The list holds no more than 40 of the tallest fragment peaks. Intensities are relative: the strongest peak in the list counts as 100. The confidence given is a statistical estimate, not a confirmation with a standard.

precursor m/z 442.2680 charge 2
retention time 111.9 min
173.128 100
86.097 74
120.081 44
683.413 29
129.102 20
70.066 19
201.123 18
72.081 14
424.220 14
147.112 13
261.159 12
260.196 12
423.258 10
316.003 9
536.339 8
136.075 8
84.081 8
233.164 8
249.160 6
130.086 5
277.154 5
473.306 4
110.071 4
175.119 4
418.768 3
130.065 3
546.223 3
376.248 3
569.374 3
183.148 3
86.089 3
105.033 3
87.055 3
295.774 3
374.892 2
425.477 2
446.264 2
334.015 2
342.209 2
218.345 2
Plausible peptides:
#1 SLFLYLK (almost certain, 98%)
Calculated monoisotopic mass: 882.5215 Da
Error: -0.0 ppm
Ions assigned:
- imm(K-NH3), 84.081
- imm(L/I), 86.097
- imm(F), 120.081
- y(1)-H2O, 129.102
- y(1)-NH3, 130.086
- imm(Y), 136.075
- y(1), 147.112
- a(2), 173.128
- b(2), 201.123
- int LF-CO, 233.164
- int LY-CO, 249.160
- y(2), 260.196
- int LF, 261.159
- int LY, 277.154
- y(5)^2, 342.209
- y(3), 423.258
- int FLY, 424.220
- y(4), 536.339
- y(5), 683.413

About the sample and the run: The sample analysed here came from Arabidopsis thaliana. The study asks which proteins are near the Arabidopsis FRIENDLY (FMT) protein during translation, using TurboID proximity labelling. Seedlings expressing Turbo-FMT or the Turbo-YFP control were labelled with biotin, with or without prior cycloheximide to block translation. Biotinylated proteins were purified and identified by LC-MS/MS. Sample details: material: seedlings; time: 8 days growth, 6 h biotin labelling; medium: liquid medium; extract: streptavidin-purified biotinylated proteins, on-bead trypsin digest. Peptides were generated by digestion with trypsin. Data acquired on Q Exactive Plus.